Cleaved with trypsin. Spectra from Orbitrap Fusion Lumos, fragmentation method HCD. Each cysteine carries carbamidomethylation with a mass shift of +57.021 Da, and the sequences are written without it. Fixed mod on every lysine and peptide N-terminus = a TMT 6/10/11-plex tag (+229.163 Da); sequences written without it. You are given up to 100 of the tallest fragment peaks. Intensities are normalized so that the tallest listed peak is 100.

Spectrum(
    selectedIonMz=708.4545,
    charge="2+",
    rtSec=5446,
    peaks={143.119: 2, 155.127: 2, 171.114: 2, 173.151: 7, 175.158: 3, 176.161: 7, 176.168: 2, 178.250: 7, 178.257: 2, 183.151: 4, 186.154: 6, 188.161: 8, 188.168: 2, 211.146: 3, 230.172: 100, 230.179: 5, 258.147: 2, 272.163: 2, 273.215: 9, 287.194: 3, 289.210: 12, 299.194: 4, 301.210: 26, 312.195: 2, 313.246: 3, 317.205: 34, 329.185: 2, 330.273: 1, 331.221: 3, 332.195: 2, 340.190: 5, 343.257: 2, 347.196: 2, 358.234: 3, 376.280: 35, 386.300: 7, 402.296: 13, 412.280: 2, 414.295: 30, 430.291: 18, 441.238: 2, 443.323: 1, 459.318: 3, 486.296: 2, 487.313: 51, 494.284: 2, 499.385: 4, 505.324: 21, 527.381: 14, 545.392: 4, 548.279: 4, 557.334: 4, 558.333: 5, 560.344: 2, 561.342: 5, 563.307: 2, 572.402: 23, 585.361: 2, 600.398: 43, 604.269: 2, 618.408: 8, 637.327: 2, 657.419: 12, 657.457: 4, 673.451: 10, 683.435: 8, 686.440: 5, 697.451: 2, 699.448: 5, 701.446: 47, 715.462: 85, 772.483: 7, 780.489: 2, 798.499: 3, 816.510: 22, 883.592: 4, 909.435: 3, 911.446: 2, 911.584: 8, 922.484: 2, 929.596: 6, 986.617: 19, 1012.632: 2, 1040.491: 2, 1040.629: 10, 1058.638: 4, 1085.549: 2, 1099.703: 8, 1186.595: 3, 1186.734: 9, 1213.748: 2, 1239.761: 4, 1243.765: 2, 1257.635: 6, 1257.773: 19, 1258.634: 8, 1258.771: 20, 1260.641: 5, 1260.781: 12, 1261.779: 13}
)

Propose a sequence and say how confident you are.
SLGLTPLEK
Posterior probability: 99%
Could also be: -

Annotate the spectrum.
376.280: y1 +K; 505.324: y2 +E; 618.408: y3 +L; 715.462: y4 +P; 358.234: y4^2; 816.510: y5 +T; 929.596: y6 +L; 986.617: y7 +G; 1099.703: y8 +L; 317.205: b1 +S; 430.291: b2 +L; 487.313: b3 +G; 600.398: b4 +L; 701.446: b5 +T; 798.499: b6 +P; 911.584: b7 +L; 1040.629: b8 +E; 697.451: y4-18; 412.280: b2-18; 683.435: b5-18; 780.489: b6-18; 289.210: a1; 402.296: a2; 459.318: a3; 572.402: a4; 673.451: a5; 883.592: a7; 1012.632: a8; 699.448: p-18^2; 143.119: int. LG-28; 171.114: int. LG; 183.151: int. PL-28; 211.146: int. PL; 272.163: int. GLT; 312.195: int. LTP; 340.190: int. PLE; 441.238: int. TPLE; 230.172: tag ion

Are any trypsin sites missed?
Zero missed sites.